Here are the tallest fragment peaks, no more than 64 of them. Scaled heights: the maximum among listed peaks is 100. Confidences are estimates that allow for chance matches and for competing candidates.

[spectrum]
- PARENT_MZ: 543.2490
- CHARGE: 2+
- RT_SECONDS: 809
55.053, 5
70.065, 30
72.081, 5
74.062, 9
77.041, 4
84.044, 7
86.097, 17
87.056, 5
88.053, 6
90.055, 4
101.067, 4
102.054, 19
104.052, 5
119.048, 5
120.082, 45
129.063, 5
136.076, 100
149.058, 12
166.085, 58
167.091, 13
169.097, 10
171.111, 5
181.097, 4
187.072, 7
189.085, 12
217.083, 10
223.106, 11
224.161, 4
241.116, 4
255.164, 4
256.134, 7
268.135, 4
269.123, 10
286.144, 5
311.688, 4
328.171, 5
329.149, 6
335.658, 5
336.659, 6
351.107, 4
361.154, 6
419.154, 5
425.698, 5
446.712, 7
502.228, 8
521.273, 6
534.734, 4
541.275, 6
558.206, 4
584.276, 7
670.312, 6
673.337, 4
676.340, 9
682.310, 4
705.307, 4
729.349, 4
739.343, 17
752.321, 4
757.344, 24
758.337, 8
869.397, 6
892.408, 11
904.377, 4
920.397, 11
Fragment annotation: 70.07 imm. P, 84.04 imm. E-H2O, 102.05 imm. E, 120.08 imm. F, 136.08 imm. Y, 166.09 y1, 169.10 internal PA, 189.09 a2, 217.08 b2, 329.15 y2, 335.66 b6++, 502.23 b4, 534.73 prec-NH3++, 584.28 y5, 670.31 b6, 729.35 a7, 739.34 b7-H2O, 757.34 b7, 892.41 a8, 920.40 b8
Proposed peptide: TDERPASYF
Assignment confidence: 0.95
Modified residues: none; Chemical formula: C48H68N12O17; Calculated monoisotopic mass: 1084.4825 Da; Precursor error: +0.8 ppm; Matched intensity: 60%; Cleavages seen: 5 of 8; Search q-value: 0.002; Observed mass: 1084.483 Da; Termini: one end was not made by the enzyme; Residues the ladder does not order: T1-D2, E3-R4, P5-A6

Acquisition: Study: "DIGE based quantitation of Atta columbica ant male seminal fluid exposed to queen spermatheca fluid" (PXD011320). Proteins were subjected to digestion with trypsin. Spectrometer: 6550 iFunnel Q-TOF LC/MS.